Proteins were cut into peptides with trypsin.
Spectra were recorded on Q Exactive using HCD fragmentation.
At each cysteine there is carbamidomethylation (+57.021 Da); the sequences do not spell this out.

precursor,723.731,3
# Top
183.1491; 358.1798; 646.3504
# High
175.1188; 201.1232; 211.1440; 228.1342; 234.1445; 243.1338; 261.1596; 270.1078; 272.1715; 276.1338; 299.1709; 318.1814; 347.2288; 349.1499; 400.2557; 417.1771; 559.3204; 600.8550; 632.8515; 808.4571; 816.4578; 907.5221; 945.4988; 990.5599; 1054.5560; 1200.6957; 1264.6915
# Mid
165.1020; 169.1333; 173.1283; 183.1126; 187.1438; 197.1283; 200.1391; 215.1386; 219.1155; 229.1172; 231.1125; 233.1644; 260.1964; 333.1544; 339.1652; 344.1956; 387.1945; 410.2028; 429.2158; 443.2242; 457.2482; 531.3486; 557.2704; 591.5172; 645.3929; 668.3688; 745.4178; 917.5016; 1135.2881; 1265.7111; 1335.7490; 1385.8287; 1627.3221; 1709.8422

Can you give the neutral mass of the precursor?
The expression (m/z − 1.00728) × 3 evaluates to 2168.171 Da.

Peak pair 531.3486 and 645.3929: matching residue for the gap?
For a gap of 114.0443, the match is asparagine (N), with residue mass 114.0429.

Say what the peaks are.
234.1445 is y2, 347.2288 is y3, 531.3486 is y5, 645.3929 is y6, 808.4571 is y7, 907.5221 is y8, 1054.5560 is y9, 1264.6915 is y11, 632.8515 is y11^2, 668.3688 is y12^2, 276.1338 is b3, 990.5599 is y9-CH4SO, 1200.6957 is y11-CH4SO, 600.8550 is y11-CH4SO^2, 557.2704 is b6-NH3, 299.1709 is int QGL, 318.1814 is int GLF, 333.1544 is int FQG, 349.1499 is int YNA, 358.1798 is int PIM[Oxidation], 429.2158 is int APIM[Oxidation], 457.2482 is int PIM[Oxidation]V

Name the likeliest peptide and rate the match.
#1 GAFQGLFLAPIM[Oxidation]VYNALLSK, probability 99%

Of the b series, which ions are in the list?
b3.

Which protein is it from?
Aluminium resistance protein (COPRO5265_0827, B5Y8R9, Coprothermobacter proteolyticus), residues 232 to 251.